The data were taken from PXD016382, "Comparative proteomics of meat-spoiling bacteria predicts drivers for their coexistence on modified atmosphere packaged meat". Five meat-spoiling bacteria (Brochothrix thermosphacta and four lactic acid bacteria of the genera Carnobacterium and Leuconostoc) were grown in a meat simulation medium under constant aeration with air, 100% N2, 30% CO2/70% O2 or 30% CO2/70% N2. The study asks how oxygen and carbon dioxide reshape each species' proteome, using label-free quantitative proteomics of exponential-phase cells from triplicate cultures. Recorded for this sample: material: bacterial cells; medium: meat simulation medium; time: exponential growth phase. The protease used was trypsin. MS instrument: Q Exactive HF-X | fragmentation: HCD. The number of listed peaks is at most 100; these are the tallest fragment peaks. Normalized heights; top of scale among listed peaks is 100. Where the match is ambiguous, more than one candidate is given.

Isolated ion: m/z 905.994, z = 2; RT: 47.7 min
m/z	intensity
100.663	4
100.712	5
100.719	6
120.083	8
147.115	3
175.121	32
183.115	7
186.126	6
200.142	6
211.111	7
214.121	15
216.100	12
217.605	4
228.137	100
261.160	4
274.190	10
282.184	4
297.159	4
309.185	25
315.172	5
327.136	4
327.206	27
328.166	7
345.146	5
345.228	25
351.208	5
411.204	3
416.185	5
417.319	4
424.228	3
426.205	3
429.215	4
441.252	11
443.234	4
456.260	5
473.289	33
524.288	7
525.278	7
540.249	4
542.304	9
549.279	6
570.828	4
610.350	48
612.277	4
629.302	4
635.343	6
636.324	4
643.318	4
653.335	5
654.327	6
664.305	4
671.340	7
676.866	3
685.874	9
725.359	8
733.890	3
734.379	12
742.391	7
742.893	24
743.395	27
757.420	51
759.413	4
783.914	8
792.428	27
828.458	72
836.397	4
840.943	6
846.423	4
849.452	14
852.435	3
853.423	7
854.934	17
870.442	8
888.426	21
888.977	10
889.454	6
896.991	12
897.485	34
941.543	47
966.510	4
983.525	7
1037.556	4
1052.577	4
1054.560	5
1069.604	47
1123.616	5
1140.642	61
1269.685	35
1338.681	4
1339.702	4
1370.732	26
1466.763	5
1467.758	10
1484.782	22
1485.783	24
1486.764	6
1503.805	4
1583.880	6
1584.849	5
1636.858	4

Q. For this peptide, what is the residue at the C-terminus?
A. R, arginine.

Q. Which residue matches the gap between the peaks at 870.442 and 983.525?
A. The spacing of 113.083 matches leucine or isoleucine (L/I), whose residue mass is 113.084.

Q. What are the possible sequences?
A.
1. INVNTEAQLAFHQAVR 0.99

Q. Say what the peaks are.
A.
- imm F, 120.083
- y1, 175.121
- NV-CO internal, 186.126
- a2, 200.142
- b2-NH3, 211.111
- NV internal, 214.121
- NT internal, 216.100
- b2, 228.137
- y2, 274.190
- VNT-H2O internal, 297.159
- VNT internal, 315.172
- NTE-H2O internal, 327.136
- b3, 327.206
- NVN internal, 328.166
- NTE internal, 345.146
- y3, 345.228
- NTEA internal, 416.185
- b4-NH3, 424.228
- NVNT internal, 429.215
- b4, 441.252
- y4-NH3, 456.260
- y4, 473.289
- b5-H2O, 524.288
- b5-NH3, 525.278
- b5, 542.304
- y10++, 570.828
- y5, 610.350
- y11++, 635.343
- b6-H2O, 653.335
- b6, 671.340
- y12-H2O++, 676.866
- y12++, 685.874
- b7-NH3, 725.359
- y13-H2O++, 733.890
- y13-NH3++, 734.379
- b7, 742.391
- y13++, 742.893
- y13++ isotope, 743.395
- y6, 757.420
- y14-NH3++, 783.914
- y14++, 792.428
- y7, 828.458
- y15-NH3++, 840.943
- y15++, 849.452
- b8-H2O, 852.435
- b8-NH3, 853.423
- b8, 870.442
- parent-H2O++, 896.991
- parent-NH3++, 897.485
- y8, 941.543
- b9-NH3, 966.510
- b9, 983.525
- y9-NH3, 1052.577
- b10, 1054.560
- y9, 1069.604
- y10-NH3, 1123.616
- y10, 1140.642
- y11, 1269.685
- b12, 1338.681
- y12, 1370.732
- b13, 1466.763
- y13-NH3, 1467.758
- y13, 1484.782
- y13 isotope, 1485.783
- b15, 1636.858

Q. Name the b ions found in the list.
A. b2, b3, b4, b5, b6, b7, b8, b9, b10, b12, b13 and b15.

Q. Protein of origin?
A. Class II fructose-1,6-bisphosphate aldolase (fba, A0AB35G136, Leuconostoc gelidum), residues 234 to 249 (not unique: other genes encoding it, 1).

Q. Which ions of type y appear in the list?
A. y1, y2, y3, y4, y5, y6, y7, y8, y9, y10, y11, y12, y13, y14 and y15.